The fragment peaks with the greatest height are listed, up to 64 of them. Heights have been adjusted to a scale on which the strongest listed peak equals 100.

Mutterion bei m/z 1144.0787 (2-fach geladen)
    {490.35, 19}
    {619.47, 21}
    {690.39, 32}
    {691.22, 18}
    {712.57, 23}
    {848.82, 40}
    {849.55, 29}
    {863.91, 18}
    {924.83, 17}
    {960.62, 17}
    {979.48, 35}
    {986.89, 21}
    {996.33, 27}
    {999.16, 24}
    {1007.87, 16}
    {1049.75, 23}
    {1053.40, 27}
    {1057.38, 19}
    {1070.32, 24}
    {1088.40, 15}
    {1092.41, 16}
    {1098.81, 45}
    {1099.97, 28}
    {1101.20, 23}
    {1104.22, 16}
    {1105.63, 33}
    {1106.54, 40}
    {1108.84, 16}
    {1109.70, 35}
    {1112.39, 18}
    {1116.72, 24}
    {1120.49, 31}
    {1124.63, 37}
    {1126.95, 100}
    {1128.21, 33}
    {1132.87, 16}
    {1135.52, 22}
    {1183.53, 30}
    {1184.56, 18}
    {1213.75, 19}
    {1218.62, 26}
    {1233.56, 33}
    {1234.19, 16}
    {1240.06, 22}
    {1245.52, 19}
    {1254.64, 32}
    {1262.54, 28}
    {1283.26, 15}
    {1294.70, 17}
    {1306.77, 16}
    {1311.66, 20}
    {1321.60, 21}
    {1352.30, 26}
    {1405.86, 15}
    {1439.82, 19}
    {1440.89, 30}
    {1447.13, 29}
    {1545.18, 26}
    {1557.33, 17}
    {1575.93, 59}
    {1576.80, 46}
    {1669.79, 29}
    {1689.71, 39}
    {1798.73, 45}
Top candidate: DVTGLIIDQNIQESAAEDISR
Conf.: 0.90
Modifications: none; Formula: C95H159N27O38; Theoretical neutral mass: 2286.1339 Da; Precursor error: +3.9 ppm; Intensity explained: 23%; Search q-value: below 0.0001
Matched peaks: 490.35 = y4, 619.47 = y5, 690.39 = y6, 691.22 = y6 M+1, 712.57 = b7, 848.82 = y8, 960.62 = y9-NH3, 986.89 = y18++, 1105.63 = y10, 1135.52 = parent-H2O++, 1218.62 = y11, 1439.82 = b13, 1575.93 = y14, 1576.80 = y14 M+1

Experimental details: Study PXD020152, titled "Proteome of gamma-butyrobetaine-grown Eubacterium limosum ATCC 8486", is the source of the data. Species of origin: Eubacterium limosum. Conditions of this sample: strain: ATCC 8486; genome: CP019962.1; material: cells; treatment: gamma-butyrobetaine as growth substrate; dose: 50 mM; medium: defined anaerobic low salt medium. Enzyme: trypsin. MS/MS acquired on Orbitrap Fusion. Fragment tolerance: 0.5 m/z.